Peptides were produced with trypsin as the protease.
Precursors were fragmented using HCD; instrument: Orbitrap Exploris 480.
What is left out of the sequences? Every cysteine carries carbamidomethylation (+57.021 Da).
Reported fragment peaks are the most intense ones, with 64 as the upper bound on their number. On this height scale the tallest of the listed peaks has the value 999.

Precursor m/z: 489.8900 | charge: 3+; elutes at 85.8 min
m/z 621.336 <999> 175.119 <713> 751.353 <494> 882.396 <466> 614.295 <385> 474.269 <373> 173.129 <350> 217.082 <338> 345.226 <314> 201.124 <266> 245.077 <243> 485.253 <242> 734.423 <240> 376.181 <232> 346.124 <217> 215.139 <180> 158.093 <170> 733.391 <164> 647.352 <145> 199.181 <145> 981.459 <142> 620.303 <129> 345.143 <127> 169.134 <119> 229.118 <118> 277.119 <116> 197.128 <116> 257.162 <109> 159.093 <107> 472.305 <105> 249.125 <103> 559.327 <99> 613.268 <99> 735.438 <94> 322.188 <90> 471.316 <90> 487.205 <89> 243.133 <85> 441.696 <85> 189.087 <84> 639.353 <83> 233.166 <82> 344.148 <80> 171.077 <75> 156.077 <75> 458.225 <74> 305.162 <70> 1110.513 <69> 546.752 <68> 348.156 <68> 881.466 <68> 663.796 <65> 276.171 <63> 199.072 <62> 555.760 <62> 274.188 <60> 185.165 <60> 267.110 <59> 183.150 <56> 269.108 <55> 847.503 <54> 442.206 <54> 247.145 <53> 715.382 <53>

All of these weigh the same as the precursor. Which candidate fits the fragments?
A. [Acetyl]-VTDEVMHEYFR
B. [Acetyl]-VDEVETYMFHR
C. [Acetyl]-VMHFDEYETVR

It is A, [Acetyl]-VTDEVMHEYFR. A count of matched b and y ions gives 15 for A, 2 for B and 3 for C.

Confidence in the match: 85%
Interpreted peaks: 158.093 (y1-NH3); 175.119 (y1); 215.139 (a2); 243.133 (b2); 305.162 (y2-NH3); 322.188 (y2); 344.148 (DEV internal); 346.124 (TDE internal); 376.181 (y5++); 441.696 (y6++); 485.253 (y3); 487.205 (b4); 546.752 (y8-H2O++); 555.760 (y8++); 613.268 (y9++); 614.295 (y4); 663.796 (y10++); 751.353 (y5); 882.396 (y6); 981.459 (y7); 1110.513 (y8)